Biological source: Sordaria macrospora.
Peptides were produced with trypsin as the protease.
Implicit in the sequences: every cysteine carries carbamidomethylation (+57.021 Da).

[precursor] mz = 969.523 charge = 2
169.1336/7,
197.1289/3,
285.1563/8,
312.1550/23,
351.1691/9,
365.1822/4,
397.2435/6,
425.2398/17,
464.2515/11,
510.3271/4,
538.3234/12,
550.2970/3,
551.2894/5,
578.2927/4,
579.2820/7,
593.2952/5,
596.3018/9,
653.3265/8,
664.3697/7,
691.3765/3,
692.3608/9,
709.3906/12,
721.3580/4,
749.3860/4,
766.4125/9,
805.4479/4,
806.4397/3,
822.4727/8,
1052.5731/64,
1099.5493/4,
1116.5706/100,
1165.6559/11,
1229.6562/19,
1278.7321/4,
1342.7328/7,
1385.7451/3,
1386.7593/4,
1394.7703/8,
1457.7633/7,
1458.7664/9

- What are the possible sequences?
  LGNPVDLLPANLQEIGM(ox)K
Estimated confidence: secure

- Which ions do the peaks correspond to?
  internal PV-CO 169.1336, internal PV 197.1289, b3 285.1563, internal PVD 312.1550, y3 351.1691, b4-NH3 365.1822, internal PVDL 425.2398, y4 464.2515, internal PVDLL 538.3234, b6-H2O 578.2927, b6-NH3 579.2820, y5 593.2952, b6 596.3018, internal PANLQE 653.3265, b7-H2O 691.3765, b7-NH3 692.3608, b7 709.3906, y6 721.3580, b8-NH3 805.4479, b8 822.4727, y10-CH4SO 1052.5731, y10-NH3 1099.5493, y10 1116.5706, y11-CH4SO 1165.6559, y11 1229.6562, y12-CH4SO 1278.7321, y12 1342.7328, y13 1457.7633, y13 M+1 1458.7664

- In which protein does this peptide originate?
  S-adenosyl-L-methionine-dependent methyltransferase (SMACR_06301, A0A8S8Z9E5), residues 276 to 293.